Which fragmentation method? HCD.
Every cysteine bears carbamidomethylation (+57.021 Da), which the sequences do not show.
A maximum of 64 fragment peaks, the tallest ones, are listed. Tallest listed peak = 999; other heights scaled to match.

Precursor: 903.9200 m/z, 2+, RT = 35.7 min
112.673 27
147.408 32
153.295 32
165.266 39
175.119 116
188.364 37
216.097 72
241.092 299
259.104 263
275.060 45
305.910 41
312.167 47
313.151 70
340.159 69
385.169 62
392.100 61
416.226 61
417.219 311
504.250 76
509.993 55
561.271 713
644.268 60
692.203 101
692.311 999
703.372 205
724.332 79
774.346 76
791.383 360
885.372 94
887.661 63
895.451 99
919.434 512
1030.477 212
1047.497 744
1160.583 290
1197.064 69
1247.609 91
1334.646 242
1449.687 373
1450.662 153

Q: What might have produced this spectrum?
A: GNSVDSSIQQVMGSGGQR (near certain, 99%)

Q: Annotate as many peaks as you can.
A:
* 692.311 = y7
* 1047.497 = y10
* 561.271 = y6
* 919.434 = y9
* 1449.687 = y14
* 791.383 = y8
* 417.219 = y4
* 241.092 = b3-H2O
* 1160.583 = y11
* 259.104 = b3
* 1334.646 = y13
* 1030.477 = y10-NH3
* 175.119 = y1
* 1247.609 = y12
* 504.250 = y5
* 774.346 = y8-NH3
* 340.159 = b4-H2O